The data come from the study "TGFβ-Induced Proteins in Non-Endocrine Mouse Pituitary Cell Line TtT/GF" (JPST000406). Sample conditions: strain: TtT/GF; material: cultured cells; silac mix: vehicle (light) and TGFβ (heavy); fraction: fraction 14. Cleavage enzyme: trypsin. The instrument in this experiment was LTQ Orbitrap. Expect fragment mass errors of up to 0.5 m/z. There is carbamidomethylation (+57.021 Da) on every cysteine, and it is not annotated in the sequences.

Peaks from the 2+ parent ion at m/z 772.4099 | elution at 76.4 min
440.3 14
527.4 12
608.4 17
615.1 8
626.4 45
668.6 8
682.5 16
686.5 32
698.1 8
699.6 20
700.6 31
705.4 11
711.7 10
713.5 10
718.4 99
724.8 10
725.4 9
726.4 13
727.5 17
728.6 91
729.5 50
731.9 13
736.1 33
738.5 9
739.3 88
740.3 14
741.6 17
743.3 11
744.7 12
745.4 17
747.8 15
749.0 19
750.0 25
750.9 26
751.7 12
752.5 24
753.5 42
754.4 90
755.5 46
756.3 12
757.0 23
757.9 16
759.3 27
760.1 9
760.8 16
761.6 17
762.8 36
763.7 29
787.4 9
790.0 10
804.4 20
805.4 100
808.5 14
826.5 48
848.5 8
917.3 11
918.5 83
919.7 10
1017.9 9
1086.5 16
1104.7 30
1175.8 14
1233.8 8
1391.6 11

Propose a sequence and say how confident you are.
GDPVASVLSPYFGTK[Label:13C(6)] (prob. 0.99)

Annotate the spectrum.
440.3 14 b5+ or y4-H2O+
527.4 12 n/a
608.4 17 b7-H2O+
615.1 8 n/a
626.4 45 b7+
668.6 8 n/a
682.5 16 n/a
686.5 32 y13++
698.1 8 n/a
699.6 20 n/a
700.6 31 n/a
705.4 11 n/a
711.7 10 n/a
713.5 10 n/a
718.4 99 y6+
724.8 10 n/a
725.4 9 n/a
726.4 13 n/a
727.5 17 n/a
728.6 91 n/a
729.5 50 n/a
731.9 13 n/a
736.1 33 n/a
738.5 9 n/a
739.3 88 b8+
740.3 14 b8+ isotope
741.6 17 n/a
743.3 11 n/a
744.7 12 n/a
745.4 17 n/a
747.8 15 n/a
749.0 19 n/a
750.0 25 n/a
750.9 26 n/a
751.7 12 n/a
752.5 24 n/a
753.5 42 n/a
754.4 90 n/a
755.5 46 n/a
756.3 12 n/a
757.0 23 n/a
757.9 16 n/a
759.3 27 n/a
760.1 9 n/a
760.8 16 n/a
761.6 17 n/a
762.8 36 n/a
763.7 29 n/a
787.4 9 y7-H2O+
790.0 10 n/a
804.4 20 n/a
805.4 100 y7+
808.5 14 b9-H2O+
826.5 48 b9+
848.5 8 n/a
917.3 11 n/a
918.5 83 y8+
919.7 10 y8+ isotope
1017.9 9 n/a
1086.5 16 b11+
1104.7 30 y10+
1175.8 14 y11+
1233.8 8 n/a
1391.6 11 b14+

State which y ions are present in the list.
y6, y7, y8, y10, y11 and y13.

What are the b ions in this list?
b7, b8, b9, b11 and b14.

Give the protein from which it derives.
Multiple inositol polyphosphate phosphatase 1 (Minpp1, Q9Z2L6), residues 36 to 50.